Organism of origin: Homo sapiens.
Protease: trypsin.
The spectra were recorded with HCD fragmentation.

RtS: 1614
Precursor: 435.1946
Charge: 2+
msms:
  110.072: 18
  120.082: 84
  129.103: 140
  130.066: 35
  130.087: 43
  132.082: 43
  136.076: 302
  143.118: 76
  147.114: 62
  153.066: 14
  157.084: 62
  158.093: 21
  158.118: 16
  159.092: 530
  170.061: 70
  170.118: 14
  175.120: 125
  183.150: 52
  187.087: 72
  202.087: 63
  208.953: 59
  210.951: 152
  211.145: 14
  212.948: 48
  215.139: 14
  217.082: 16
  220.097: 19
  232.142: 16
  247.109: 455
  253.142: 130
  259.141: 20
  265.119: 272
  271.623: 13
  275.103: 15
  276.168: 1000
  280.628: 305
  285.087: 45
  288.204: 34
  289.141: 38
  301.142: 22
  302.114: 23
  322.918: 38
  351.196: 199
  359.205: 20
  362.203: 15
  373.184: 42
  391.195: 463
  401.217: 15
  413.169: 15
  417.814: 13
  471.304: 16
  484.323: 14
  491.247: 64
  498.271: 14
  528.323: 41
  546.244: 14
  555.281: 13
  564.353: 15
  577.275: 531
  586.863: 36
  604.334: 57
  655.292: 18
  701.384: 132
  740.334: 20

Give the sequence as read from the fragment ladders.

The neutral mass is 868.375 Da for the 2+ precursor at m/z 435.1946.

y ladder, starting at 19.018 for water plus a proton, read from the C-terminus:
y1 175.120: +156.102 = R
y2 276.168: +101.048 = T
y3 391.195: +115.027 = D
y4 577.275: +186.080 = W
y5 740.334: +163.059 = Y
Remaining mass between the last y ion and MH+: 129.05 = E

Spectrum assigned to EYWDTR (calc. 868.372 Da).

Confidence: confident, 99%
Matched peaks:
y(2)	276.17
y(4)	577.28
imm. W	159.09
y(3)	391.20
y(4)-NH3²⁺	280.63
imm. Y	136.08
a(2)	265.12
y(1)	175.12
y(3)-H2O	373.18
y(4)²⁺	289.14
internal WD	302.11
y(1)-NH3	158.09
y(2)-NH3	259.14
y(5)	740.33
internal DT	217.08
b(2)-H2O	275.10